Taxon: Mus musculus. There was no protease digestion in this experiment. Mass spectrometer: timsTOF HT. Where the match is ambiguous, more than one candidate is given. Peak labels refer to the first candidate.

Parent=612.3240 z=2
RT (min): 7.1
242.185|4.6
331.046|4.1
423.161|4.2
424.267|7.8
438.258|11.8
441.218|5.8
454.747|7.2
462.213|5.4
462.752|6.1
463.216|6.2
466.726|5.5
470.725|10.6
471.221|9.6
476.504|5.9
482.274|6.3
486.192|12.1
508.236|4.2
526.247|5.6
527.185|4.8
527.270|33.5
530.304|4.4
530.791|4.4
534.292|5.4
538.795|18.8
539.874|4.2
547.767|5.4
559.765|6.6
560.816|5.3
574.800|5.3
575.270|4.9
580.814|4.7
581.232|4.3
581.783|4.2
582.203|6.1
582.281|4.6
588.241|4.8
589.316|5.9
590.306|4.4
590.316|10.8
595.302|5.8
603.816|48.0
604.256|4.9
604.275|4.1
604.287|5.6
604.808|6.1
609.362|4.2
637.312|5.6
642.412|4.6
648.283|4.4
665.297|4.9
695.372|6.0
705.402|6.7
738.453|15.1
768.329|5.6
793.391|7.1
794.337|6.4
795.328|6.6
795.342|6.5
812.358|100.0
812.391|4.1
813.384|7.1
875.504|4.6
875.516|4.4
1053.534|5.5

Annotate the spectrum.
internal-IK at 242.185; b9^2+ at 438.258; y9-NH3^2+ at 462.213; y9^2+ at 470.725; y4 at 486.192; y10^2+ at 527.270; b11^2+ at 538.795; y11-H2O^2+ at 574.800; precursor-NH3^2+ at 603.816; b8 at 738.453; y8-H2O at 794.337; y8-NH3 at 795.328; y8-H2O iso1 at 795.342; y8 at 812.358; b9 at 875.504; y10 at 1053.534

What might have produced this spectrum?
GIIKPGATHSNE
Certainty: 99%

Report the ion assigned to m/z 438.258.
You are looking at b9^2+ at m/z 438.258, which corresponds to the first 9 residues (GIIKPGATH), charge 2+.

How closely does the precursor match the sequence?
The calculated m/z equals 612.3226; accordingly, the error equals +2.3 ppm.

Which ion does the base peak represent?
m/z 812.358 = y8; the last 8 residues (PGATHSNE), charge 1+.

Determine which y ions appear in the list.
y4, y8, y9 and y10.